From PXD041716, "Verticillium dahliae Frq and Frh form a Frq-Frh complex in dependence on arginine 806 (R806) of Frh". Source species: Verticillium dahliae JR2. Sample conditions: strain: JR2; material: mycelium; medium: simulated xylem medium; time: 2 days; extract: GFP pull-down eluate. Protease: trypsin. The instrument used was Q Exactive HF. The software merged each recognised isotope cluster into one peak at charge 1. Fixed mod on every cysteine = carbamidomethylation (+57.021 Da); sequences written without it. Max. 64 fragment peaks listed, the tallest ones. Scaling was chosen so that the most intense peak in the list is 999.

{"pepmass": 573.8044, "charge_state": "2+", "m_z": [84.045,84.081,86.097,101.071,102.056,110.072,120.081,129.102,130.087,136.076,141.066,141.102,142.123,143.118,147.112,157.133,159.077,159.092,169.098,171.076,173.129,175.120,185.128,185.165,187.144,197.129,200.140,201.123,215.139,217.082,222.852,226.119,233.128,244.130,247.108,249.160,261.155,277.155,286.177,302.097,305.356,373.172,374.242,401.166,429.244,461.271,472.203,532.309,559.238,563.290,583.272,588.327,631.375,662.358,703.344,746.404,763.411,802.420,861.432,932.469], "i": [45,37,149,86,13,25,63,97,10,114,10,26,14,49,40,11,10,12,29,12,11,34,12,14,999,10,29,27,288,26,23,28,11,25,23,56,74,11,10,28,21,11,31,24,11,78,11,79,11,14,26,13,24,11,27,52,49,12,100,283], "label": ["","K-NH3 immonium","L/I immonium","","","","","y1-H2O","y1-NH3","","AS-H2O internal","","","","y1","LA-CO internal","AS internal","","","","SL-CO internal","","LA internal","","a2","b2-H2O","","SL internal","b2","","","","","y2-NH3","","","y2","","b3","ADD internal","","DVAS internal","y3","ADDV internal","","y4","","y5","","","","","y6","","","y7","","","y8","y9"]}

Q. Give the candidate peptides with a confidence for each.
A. TLADDVASLNK
Est. probability: 99%